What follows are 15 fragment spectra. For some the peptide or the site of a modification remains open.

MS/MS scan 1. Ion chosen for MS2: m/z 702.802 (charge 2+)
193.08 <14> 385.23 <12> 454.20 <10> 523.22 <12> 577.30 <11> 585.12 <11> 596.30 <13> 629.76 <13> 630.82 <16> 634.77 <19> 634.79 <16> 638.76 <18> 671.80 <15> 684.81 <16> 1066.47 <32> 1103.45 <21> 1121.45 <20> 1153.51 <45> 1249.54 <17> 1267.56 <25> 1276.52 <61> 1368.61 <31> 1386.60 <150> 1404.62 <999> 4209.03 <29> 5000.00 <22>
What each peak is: -
Proposed sequence: unassigned

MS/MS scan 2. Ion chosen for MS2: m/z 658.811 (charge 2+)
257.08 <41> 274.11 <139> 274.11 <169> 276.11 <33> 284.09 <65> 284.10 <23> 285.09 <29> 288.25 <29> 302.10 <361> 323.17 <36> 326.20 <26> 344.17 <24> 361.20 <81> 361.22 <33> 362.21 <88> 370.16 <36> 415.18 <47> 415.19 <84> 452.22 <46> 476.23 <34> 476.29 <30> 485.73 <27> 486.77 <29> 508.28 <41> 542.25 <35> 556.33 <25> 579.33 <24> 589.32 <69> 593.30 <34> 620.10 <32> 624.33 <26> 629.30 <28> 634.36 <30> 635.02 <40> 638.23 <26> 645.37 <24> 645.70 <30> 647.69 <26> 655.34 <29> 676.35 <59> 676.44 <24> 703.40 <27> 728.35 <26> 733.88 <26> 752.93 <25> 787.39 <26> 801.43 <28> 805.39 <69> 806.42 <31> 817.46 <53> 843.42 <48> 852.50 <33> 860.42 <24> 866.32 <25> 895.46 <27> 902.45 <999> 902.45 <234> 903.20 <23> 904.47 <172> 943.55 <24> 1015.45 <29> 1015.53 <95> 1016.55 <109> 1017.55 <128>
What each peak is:
361.20	y2
476.23	y3
589.32	y4
676.35	y5
805.39	y6
902.45	y7
1015.53	y8
508.28	y8^2+
302.10	b3
415.19	b4
344.17	y2-NH3
787.39	y6-H2O
284.09	b3-H2O
274.11	a3
542.25	int. PESID
Proposed sequence: GDELPESIDWR
Estimated confidence: firm, 99%
Elemental formula: C57H85N15O21
Explained intensity: 50%
Specificity: one end was not made by the enzyme

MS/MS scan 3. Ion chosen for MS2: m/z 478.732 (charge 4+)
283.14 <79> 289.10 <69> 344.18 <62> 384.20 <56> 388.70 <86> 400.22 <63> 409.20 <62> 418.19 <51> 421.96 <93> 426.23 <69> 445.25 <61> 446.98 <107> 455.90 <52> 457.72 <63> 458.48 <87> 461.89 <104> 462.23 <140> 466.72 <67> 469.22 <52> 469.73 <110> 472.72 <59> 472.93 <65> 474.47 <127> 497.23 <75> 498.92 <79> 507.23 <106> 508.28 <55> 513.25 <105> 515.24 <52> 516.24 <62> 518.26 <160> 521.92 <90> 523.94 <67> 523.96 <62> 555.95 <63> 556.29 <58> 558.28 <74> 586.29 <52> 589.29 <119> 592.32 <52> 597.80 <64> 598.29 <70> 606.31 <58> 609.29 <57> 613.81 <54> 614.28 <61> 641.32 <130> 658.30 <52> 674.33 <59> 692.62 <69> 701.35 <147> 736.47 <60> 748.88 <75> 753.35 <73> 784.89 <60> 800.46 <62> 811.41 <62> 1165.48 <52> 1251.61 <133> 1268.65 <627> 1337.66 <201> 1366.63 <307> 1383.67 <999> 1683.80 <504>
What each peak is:
513.25	y4
641.32	y5
606.31	y9^2+
1383.67	y11
461.89	y11^3+
784.89	y13^2+
1683.80	y14
409.20	y3-NH3
597.80	y9-NH3^2+
1251.61	y10-NH3
1366.63	y11-NH3
474.47	parent-NH3^4+
400.22	int. VDGK
Proposed sequence: EVDGKN(+0.98)GWRVEQSHNR
Estimated confidence: fair, 75%

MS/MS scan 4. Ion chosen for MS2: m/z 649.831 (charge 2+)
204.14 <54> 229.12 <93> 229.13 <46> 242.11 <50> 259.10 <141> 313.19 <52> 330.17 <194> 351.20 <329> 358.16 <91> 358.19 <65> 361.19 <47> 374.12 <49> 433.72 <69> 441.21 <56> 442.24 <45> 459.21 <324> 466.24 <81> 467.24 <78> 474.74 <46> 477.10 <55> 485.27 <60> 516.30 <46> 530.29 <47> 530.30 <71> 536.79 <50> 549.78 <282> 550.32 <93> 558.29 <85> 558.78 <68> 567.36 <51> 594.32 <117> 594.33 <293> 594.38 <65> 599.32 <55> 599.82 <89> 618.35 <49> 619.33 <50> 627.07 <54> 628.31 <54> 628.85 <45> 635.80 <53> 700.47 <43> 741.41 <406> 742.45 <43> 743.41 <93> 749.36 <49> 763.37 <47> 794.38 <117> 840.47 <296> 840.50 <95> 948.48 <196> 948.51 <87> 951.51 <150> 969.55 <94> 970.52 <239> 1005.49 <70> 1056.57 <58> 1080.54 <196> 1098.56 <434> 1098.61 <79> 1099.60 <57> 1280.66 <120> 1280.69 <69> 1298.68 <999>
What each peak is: -
Proposed sequence: unassigned

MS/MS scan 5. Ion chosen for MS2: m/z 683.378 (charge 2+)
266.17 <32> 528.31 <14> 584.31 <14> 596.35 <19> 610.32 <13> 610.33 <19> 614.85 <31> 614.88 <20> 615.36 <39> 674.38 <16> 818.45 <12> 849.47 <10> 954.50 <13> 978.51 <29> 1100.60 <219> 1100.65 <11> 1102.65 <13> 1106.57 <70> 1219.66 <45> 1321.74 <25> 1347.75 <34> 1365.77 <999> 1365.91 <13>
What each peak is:
1100.60	y9
614.85	y10^2+
266.17	b2
849.47	b7
978.51	b8
1106.57	b9
1219.66	b10
610.33	b10^2+
674.38	parent-H2O^2+
1365.77	parent
Proposed sequence: HKPK(+57.02)ATEEQLK
Estimated confidence: fair, 70%

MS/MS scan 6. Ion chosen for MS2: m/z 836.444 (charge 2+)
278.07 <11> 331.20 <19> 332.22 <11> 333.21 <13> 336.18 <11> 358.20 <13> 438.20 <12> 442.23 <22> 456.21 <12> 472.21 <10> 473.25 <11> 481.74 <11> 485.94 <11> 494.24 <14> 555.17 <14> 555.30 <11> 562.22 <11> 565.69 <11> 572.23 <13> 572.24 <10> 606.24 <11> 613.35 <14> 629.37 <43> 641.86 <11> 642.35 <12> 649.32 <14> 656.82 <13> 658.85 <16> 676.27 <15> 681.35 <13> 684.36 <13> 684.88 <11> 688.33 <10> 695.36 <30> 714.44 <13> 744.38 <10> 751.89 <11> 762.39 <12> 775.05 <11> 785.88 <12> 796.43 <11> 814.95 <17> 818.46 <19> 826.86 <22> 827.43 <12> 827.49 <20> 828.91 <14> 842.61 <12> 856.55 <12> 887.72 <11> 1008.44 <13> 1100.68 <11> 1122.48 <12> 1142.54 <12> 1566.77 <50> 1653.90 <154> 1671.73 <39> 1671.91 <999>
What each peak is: -
Proposed sequence: unassigned

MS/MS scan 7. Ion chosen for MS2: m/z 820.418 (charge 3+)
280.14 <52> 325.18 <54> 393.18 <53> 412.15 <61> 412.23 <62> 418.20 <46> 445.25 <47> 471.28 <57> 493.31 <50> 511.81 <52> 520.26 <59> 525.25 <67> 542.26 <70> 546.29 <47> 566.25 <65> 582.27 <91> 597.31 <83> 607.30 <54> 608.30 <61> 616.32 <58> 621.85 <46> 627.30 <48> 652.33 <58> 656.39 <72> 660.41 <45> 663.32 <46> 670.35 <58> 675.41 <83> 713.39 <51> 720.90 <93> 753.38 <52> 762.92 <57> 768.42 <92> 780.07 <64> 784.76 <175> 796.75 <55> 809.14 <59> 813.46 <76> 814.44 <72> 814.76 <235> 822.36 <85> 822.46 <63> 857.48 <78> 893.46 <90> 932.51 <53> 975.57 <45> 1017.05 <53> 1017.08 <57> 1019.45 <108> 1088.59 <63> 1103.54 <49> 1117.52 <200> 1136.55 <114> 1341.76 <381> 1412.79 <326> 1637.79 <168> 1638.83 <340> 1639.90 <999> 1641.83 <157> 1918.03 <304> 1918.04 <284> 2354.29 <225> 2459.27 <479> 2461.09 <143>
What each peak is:
445.25	y4
546.29	y5
1341.76	y13
720.90	y14^2+
1918.03	y19
542.26	b5
1019.45	b10
656.39	y6-H2O
1639.90	y16-NH3
412.15	b4-NH3
582.27	b6-NH3
814.44	parent-H2O^3+
814.76	parent-NH3^3+
2459.27	parent
Proposed sequence: QGNEIGFGSEVPATVEAVKTPNSK
Estimated confidence: tentative, 60%

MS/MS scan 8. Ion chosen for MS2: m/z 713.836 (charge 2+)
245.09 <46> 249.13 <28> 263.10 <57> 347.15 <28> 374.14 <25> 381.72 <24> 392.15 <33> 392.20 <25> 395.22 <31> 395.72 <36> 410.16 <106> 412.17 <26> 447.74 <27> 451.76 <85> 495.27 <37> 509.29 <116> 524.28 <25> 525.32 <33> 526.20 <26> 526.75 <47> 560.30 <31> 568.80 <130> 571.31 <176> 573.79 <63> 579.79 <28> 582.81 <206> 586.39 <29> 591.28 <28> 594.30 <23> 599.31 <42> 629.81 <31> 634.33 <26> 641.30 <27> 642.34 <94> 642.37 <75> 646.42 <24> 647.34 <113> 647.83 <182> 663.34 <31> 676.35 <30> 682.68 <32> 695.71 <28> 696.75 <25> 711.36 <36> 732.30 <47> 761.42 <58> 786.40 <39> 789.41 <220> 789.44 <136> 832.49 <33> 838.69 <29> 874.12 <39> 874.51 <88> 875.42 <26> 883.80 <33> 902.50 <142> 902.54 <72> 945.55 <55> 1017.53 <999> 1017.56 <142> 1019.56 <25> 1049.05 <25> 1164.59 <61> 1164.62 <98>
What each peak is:
410.16	y3
571.31	b5
642.34	b6
789.41	b7
902.50	b8
1017.53	b9
1164.59	b10
582.81	b10^2+
392.15	y3-H2O
761.42	a7
Proposed sequence: RPPGYAFLDFED
Estimated confidence: firm, 99%
Elemental formula: C67H91N15O20
Explained intensity: 44%
Specificity: one end was not made by the enzyme

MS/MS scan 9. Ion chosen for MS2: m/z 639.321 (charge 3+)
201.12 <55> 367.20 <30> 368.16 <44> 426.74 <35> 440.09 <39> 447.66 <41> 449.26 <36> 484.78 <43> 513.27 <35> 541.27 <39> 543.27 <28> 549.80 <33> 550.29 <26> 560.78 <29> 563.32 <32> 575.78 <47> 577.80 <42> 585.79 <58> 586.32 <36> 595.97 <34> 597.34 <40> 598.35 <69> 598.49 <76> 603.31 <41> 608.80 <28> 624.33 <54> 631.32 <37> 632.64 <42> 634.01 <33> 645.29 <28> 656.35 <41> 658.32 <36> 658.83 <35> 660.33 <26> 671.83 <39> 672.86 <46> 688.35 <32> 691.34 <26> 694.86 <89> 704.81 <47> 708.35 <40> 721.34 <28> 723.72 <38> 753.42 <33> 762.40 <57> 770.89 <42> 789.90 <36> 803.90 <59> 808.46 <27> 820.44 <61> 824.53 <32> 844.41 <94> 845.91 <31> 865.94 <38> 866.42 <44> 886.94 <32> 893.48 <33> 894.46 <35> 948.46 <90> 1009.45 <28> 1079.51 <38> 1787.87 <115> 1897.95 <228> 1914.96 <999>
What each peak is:
948.46	y7
660.33	y10^2+
845.91	y13^2+
1787.87	y14
597.34	b5
577.80	b9^2+
803.90	b13^2+
708.35	y11-NH3^2+
Proposed sequence: KPEEINKEE(+57.02)YAAFYK
Estimated confidence: speculative, 15%
Other possibilities: KPEEINK(+57.02)EEYAAFYK - speculative, 10%; KPEEINKE(+57.02)EYAAFYK - speculative, 5%
The fragments leave the site open.

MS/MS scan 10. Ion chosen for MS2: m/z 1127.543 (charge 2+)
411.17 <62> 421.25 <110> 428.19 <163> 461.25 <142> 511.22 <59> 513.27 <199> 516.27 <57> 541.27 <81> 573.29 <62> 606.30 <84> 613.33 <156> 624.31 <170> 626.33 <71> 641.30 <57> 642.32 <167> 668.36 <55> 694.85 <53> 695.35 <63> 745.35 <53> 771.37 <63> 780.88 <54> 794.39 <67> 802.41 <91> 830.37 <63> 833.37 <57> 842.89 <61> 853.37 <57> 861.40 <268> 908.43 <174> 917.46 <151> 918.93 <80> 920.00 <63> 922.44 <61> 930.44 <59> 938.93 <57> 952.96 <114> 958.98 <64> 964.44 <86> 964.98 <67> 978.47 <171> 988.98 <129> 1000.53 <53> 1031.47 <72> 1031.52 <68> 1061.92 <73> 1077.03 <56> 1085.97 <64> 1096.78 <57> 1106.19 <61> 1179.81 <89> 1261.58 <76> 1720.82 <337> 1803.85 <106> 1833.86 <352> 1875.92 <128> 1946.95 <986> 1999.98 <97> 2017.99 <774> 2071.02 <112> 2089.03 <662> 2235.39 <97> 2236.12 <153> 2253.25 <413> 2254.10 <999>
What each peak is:
421.25	y4
541.27	b4
642.32	b5
1031.47	b8
1261.58	b10
695.35	b11^2+
1833.86	b15
1946.95	b16
2017.99	b17
2089.03	b18
930.44	y16-NH3^2+
624.31	b5-H2O
908.43	b15-H2O^2+
964.98	b16-H2O^2+
1999.98	b17-H2O
2071.02	b18-H2O
513.27	a4
2254.10	parent
428.19	int. TYY
Proposed sequence: LTYYTPEYETKDTDILAAF
Estimated confidence: firm, 99%
Elemental formula: C105H152N20O35
Explained intensity: 55%
Specificity: one end was not made by the enzyme

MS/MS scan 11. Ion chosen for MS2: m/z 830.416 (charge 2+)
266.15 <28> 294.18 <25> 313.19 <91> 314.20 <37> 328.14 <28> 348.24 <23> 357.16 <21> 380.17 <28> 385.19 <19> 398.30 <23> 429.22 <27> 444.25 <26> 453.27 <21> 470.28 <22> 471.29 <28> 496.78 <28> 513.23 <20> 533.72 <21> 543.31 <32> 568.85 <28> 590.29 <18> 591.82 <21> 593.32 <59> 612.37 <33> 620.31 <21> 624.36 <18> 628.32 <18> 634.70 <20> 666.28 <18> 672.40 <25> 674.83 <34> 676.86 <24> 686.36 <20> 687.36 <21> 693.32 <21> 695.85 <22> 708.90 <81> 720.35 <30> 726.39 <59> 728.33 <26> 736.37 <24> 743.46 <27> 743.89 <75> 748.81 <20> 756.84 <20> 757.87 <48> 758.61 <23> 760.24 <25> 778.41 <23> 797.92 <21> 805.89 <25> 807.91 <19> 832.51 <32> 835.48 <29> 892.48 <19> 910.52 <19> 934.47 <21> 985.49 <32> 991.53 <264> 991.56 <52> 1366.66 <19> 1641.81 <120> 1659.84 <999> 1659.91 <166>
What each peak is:
294.18	y2
593.32	y5
934.47	y7
385.19	b5
726.39	b8
1366.66	b13
686.36	y11-H2O^2+
736.37	y12-NH3^2+
674.83	b13-H2O^2+
1659.84	parent
Proposed sequence: GGGVNLIDH(+57.02)FNGQFK
Estimated confidence: speculative, 30%

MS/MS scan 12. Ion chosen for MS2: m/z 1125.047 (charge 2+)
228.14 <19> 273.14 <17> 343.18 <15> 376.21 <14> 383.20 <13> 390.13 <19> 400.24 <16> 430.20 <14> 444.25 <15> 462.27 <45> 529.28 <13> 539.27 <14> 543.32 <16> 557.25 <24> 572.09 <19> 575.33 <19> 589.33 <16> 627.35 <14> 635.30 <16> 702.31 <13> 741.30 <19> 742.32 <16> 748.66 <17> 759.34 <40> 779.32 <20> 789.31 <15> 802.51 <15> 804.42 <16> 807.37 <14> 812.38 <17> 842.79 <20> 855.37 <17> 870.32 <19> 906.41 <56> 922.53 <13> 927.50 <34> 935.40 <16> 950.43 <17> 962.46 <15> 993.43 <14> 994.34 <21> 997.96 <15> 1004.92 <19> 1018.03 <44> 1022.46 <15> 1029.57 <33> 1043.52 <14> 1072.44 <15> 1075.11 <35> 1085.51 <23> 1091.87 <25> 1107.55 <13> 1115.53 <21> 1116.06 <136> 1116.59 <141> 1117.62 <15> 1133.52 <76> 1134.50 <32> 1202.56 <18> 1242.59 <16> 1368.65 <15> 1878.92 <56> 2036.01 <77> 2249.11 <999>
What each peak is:
462.27	y4
575.33	y5
1029.57	y9
1116.59	y10
1878.92	y17
557.25	b6
906.41	b9
1133.52	b11
444.25	y4-H2O
741.30	b8-H2O
1115.53	b11-H2O
1202.56	b12-H2O
1116.06	parent-H2O^2+
2249.11	parent
Proposed sequence: VDGVGESDFNISPDEIIESVK
Estimated confidence: good, 85%
Elemental formula: C97H153N23O38
Explained intensity: 63%
Specificity: one end was not made by the enzyme

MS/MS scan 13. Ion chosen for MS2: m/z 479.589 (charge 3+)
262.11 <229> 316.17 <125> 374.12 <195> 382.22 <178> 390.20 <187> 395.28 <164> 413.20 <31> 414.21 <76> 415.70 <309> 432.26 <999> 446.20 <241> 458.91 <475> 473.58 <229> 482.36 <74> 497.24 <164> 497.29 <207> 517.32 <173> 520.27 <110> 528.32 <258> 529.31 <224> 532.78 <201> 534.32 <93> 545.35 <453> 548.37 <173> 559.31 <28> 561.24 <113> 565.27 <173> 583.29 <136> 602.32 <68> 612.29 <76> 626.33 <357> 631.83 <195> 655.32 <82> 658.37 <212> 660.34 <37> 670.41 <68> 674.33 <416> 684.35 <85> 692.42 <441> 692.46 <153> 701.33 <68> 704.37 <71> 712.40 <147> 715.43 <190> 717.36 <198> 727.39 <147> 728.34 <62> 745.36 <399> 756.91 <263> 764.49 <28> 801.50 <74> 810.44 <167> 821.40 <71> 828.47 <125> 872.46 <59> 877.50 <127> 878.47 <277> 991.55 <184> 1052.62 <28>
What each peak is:
432.26	y3
545.35	y4
692.42	y5
382.22	y6^2+
878.47	y7
991.55	y8
626.33	y10^2+
446.20	b3
674.33	b5
745.36	b6
631.83	b10^2+
528.32	y4-NH3
728.34	b6-NH3
473.58	parent-H2O^3+
Proposed sequence: K(+57.02)MELDAFLKER
Estimated confidence: fair, 70%
Other possibilities: (+57.02)-KMELDAFLKER - speculative, 15%
The fragments leave the site open.
Taxon: Arabidopsis thaliana

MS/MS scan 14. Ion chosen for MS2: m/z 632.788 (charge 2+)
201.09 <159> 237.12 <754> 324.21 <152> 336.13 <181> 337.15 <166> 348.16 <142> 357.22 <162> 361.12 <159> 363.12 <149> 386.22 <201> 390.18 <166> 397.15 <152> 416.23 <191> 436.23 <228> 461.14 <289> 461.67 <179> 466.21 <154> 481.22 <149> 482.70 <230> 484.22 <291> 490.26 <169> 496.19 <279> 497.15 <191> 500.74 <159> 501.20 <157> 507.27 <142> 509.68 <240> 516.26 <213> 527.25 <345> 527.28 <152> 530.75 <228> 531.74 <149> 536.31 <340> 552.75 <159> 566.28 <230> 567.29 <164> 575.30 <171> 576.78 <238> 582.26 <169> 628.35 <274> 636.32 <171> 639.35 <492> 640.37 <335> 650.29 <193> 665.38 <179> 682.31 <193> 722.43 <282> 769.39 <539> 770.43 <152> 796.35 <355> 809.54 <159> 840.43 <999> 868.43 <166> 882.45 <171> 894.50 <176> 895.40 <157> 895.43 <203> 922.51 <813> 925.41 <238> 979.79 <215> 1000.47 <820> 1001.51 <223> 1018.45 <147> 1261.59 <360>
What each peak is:
527.25	y5
769.39	y7
840.43	y8
1000.47	y9
500.74	y9^2+
582.26	y10^2+
496.19	b4
237.12	a2
361.12	int. C(+57.02)AE
436.23	int. IAHN
Proposed sequence: TYC(+57.02)AEIAHNVS
Estimated confidence: firm, 98%
Elemental formula: C53H81N15O19S
Explained intensity: 28%
Taxon: Arabidopsis thaliana
Specificity: one end was not made by the enzyme

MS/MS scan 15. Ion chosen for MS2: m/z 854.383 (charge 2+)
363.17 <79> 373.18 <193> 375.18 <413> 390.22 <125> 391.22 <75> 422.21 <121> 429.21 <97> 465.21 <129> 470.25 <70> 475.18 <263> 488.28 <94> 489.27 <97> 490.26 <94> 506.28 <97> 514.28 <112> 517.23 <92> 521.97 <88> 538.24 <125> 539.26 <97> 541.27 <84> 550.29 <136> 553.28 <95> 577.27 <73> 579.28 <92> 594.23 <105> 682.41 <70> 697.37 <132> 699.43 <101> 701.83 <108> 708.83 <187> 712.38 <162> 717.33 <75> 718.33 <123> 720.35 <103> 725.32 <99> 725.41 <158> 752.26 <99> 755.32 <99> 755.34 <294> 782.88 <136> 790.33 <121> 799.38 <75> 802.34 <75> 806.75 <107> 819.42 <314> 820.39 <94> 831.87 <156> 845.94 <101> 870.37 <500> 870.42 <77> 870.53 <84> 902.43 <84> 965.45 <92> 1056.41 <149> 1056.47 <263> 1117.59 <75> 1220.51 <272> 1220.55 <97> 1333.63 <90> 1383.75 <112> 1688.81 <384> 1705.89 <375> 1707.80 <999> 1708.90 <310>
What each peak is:
390.22	y3
553.28	y4
755.34	y6
870.37	y7
717.33	y11^2+
375.18	b3
470.25	b4-H2O
Proposed sequence: IC(+57.02)TLYWDDSYNTR isolated at M+1
Estimated confidence: firm, 99%
Elemental formula: C75H107N19O25S
Explained intensity: 16%

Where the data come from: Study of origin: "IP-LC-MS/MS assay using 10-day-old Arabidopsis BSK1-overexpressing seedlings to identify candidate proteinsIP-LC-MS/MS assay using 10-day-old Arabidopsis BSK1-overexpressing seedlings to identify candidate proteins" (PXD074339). The biological material was derived from Arabidopsis thaliana. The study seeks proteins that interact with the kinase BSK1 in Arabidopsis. The sample: material: seedlings; time: 10 days; extract: anti-GFP immunoprecipitation. Cleaved with trypsin. Setup: timsTOF Pro, CID.